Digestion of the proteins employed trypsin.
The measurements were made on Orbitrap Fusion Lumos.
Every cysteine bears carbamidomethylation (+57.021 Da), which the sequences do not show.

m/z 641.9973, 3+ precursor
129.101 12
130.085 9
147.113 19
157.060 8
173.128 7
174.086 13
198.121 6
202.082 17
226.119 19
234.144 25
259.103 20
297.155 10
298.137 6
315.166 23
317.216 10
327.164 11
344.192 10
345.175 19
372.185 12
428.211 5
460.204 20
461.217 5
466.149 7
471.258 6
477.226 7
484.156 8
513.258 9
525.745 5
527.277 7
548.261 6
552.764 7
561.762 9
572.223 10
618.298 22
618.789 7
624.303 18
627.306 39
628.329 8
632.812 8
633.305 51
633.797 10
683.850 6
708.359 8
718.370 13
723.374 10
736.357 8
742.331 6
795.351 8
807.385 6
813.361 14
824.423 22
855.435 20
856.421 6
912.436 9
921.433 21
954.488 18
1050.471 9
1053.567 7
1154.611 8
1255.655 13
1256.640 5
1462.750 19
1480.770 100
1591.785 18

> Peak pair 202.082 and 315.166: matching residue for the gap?
A gap of 113.084 fits leucine or isoleucine (L/I), residue mass 113.084.

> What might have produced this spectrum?
NSLEPQTTVVHNATDGIK
Estimated probability: 99%

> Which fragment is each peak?
y1 = 147.113, y3 = 317.216, y7 = 718.370, y8 = 855.435, y8^2+ = 428.211, y9 = 954.488, y10 = 1053.567, y11 = 1154.611, y12 = 1255.655, y12^2+ = 628.329, y14 = 1480.770, b2 = 202.082, b3 = 315.166, y1-18 = 129.101, y1-17 = 130.085, y13-17^2+ = 683.850, y14-18 = 1462.750, y15-18 = 1591.785, b3-18 = 297.155, b3-17 = 298.137, a2 = 174.086, int(PQT) = 327.164, int(PQTTV) = 527.277